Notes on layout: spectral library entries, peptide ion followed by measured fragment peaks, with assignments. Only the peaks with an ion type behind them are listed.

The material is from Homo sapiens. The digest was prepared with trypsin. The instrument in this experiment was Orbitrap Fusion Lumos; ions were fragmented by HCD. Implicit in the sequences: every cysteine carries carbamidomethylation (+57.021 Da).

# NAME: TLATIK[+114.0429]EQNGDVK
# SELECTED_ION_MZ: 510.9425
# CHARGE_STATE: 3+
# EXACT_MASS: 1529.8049
mass/charge,Int.,ion
129.102,12,y1-H2O
147.112,8,y1
187.144,100,a2
215.139,24,b2
246.181,18,y2
268.166,7,b3-H2O
532.274,9,y5
643.301,6,y6-NH3
660.328,7,y6
789.376,18,y7
1031.508,16,y8
Match confidence: secure